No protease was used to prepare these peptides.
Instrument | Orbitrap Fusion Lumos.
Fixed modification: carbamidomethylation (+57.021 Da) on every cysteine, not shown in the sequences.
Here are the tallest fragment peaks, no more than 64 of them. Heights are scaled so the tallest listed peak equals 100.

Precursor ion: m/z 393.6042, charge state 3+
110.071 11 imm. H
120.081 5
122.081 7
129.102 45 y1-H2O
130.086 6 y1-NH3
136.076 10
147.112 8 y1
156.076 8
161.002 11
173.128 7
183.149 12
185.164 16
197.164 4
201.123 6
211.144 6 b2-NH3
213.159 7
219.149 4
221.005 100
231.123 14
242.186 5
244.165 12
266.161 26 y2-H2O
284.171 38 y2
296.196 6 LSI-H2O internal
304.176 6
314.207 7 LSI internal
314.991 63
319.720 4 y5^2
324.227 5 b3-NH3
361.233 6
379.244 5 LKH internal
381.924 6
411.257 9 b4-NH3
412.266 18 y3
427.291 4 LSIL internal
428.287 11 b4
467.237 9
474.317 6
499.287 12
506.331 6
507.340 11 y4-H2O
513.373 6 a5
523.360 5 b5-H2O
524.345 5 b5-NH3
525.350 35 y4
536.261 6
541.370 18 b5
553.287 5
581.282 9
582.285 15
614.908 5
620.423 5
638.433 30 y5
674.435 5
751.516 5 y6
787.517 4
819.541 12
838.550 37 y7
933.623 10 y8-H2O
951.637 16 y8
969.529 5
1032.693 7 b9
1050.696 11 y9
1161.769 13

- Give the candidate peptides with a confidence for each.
  KVLSILLKHK (99%)

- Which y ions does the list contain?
  y1, y2, y3, y4, y5, y6, y7, y8 and y9.

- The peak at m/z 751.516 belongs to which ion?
  The signal at m/z 751.516 is annotated y6: the last 6 residues (ILLKHK), charge 1+.

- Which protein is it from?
  Nuclear factor NF-kappa-B p105 subunit (NFKB1, P19838), residues 629 to 638.